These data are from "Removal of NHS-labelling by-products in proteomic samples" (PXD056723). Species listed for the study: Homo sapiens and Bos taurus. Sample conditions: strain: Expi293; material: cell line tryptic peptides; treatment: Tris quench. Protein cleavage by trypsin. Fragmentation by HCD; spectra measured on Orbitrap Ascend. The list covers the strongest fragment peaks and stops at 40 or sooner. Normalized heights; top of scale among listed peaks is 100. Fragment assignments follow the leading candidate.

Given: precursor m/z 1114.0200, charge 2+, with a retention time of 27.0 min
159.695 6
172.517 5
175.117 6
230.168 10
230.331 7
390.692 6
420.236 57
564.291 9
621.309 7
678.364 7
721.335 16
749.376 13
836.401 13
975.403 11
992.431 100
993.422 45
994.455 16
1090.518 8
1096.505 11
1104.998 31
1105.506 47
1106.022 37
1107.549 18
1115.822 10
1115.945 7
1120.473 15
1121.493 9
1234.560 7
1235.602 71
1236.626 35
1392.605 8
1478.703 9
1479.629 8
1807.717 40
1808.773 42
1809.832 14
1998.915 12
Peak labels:
ion	m/z
y1	175.117
y8	721.335
y11	992.431
y12	1120.473
y16	1478.703
b1	420.236
b3	564.291
b4	621.309
b6	749.376
b7	836.401
b9	994.455
b10	1107.549
b11	1235.602
y11-NH3	975.403
p-H2O^2+	1104.998
p-NH3^2+	1105.506
Peptide call: (+304.21)-DGSGGASGTLQPSSGGGSSNSR, 90%
Mods: a TMTpro tag on the N-terminus
Formula: C80[13C]7H144N28[15N]2O38
Precursor mass error: -8.0 ppm
Matched intensity: 57%
Bonds covered: 10 of 21
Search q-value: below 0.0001
Precursor neutral mass: 2226.025 Da
Residues the ladder does not order: G2-S3, G5-A6, G8-T9, P12-S14, G15-S21